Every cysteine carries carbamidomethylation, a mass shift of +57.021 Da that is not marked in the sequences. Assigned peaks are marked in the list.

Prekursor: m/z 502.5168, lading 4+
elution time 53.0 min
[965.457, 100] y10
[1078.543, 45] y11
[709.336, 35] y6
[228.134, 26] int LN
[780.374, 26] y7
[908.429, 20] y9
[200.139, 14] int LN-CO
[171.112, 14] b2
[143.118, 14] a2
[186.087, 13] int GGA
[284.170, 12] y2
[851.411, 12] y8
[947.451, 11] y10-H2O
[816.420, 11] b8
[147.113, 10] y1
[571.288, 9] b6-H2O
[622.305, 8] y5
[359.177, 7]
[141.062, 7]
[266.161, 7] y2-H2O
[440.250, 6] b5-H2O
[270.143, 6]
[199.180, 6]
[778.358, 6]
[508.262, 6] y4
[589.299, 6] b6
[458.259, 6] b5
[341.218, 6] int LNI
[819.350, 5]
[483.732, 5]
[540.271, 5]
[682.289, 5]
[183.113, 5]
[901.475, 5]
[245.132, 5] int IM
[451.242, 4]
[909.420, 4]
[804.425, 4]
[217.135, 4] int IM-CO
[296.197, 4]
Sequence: VASSIMLNILGGAASNSHHK
Assignment confidence: 99%
Mods: none
Formula: C85H143N27O27S
Calculated mass: 2006.0367 Da
Explained intensity: 84%
Bond coverage: 14 of 19
Species: Sordaria macrospora
Residues the ladder does not order: V1-A2, S3-I5, L7-N8, S17-H18

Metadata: Origin (species): Sordaria macrospora. Sample details: strain: R19027 (wild type); genotype: wild type; genome: PRJNA391581; material: mycelium; time: 7 days; medium: BMM liquid medium; method: trypsin digestion, pH 8. Peptides were generated by digestion with trypsin.